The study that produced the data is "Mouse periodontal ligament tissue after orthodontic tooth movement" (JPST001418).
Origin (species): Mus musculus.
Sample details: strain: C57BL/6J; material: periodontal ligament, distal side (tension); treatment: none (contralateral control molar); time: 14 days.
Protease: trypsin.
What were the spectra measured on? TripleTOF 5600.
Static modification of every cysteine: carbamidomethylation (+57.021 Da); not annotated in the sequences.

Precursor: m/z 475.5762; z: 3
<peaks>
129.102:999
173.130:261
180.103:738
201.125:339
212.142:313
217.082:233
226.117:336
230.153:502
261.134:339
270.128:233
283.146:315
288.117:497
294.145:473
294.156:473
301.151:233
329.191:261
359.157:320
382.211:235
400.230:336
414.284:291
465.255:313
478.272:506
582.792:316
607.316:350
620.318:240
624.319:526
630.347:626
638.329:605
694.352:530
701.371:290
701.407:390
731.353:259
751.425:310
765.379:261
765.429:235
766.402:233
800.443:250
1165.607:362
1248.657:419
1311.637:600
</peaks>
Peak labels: y1-H2O (129.102); y2-CH4SO (230.153); y2 (294.145); y4 (478.272); y11^2+ (582.792); y5 (607.316); y6-CH4SO (630.347); y6 (694.352); y7 (765.379); y12 (1311.637)
Possible identities:
#1 IM(+15.99)GDKVASEALM(+15.99)K (near certain)
PTMs: oxidation on M2 and oxidation on M12; Molecular formula: C59H105N15O21S2; Bonds covered: 7 of 12; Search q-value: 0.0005; Precursor neutral mass: 1423.707 Da